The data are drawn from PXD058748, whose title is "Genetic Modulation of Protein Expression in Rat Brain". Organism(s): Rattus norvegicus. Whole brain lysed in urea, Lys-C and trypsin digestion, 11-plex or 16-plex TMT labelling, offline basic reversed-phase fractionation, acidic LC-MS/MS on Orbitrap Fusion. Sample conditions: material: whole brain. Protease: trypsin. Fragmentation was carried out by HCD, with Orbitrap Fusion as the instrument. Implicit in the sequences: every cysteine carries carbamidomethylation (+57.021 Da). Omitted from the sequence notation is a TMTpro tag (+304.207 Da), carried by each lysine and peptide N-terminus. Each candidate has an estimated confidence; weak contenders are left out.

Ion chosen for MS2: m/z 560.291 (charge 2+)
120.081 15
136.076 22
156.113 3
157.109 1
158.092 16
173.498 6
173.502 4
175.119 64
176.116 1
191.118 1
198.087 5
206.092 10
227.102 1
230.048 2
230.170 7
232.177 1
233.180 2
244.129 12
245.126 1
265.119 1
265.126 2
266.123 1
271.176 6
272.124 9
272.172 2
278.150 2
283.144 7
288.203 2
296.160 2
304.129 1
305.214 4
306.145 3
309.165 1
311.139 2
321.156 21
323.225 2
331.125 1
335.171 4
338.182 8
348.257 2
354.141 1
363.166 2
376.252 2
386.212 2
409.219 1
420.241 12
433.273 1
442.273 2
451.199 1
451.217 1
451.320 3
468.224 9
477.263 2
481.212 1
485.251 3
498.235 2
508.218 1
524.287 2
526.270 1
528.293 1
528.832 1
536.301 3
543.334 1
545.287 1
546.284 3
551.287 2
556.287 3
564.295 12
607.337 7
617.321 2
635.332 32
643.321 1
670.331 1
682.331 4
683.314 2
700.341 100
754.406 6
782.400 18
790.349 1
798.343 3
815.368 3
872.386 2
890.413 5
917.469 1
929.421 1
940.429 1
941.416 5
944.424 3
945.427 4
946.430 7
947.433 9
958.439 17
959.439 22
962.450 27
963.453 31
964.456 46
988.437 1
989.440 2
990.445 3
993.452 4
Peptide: DGSAFYR [very strong]
Elemental formula: C44[13C]7H75N11[15N]2O15; Calculated monoisotopic mass: 1118.5681 Da; Intensity explained: 55%; Bond coverage: 6 of 6; Source protein: Tectonin beta-propeller repeat-containing protein 1 (Tecpr1, Q3ZBA0); Taxon: Rattus norvegicus; Precursor neutral mass: 1118.567 Da; Order not shown by the fragments: none
What each peak is: 175.119 -> y1 | 338.182 -> y2 | 485.251 -> y3 | 556.287 -> y4 | 643.321 -> y5 | 700.341 -> y6 | 420.241 -> b1 | 477.263 -> b2 | 564.295 -> b3 | 635.332 -> b4 | 782.400 -> b5 | 157.109 -> y1-H2O | 158.092 -> y1-NH3 | 321.156 -> y2-NH3 | 468.224 -> y3-NH3 | 682.331 -> y6-H2O | 683.314 -> y6-NH3 | 546.284 -> b3-H2O | 617.321 -> b4-H2O | 536.301 -> a3 | 607.337 -> a4 | 754.406 -> a5 | 551.287 -> precursor-H2O^2+ | 283.144 -> int. FY-CO | 306.145 -> int. SAF | 311.139 -> int. FY | 363.166 -> int. GSAF | 120.081 -> imm(F) | 136.076 -> imm(Y) | 305.214 -> tag ion